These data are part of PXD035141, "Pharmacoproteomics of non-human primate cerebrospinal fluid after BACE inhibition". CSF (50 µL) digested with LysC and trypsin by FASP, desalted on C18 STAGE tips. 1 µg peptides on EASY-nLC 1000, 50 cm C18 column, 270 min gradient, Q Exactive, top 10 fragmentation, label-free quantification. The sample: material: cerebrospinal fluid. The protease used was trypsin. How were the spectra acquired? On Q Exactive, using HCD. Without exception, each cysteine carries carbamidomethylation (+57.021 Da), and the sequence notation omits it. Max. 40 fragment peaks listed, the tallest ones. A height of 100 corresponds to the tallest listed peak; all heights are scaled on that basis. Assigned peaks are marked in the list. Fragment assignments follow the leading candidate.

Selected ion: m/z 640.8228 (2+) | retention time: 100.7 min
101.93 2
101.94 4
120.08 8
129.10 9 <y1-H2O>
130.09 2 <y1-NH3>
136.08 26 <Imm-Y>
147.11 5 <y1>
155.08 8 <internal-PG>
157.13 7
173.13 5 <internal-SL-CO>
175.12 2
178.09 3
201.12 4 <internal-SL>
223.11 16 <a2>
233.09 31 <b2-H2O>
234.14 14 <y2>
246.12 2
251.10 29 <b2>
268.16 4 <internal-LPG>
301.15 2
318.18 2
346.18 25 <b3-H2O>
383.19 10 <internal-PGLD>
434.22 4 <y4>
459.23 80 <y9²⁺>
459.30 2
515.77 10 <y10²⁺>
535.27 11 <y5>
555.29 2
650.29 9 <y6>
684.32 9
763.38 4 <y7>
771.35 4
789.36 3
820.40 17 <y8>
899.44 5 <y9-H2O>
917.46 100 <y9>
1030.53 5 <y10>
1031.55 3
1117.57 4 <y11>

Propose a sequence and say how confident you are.
YSLPGLDTAESK
P(correct): 0.99

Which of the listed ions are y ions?
y1, y2, y4, y5, y6, y7, y8, y9, y10 and y11.

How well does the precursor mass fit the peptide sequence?
From the calculated m/z, 640.8221, an error of +1.1 ppm follows.

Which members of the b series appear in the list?
b2.

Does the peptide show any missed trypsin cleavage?
There are none.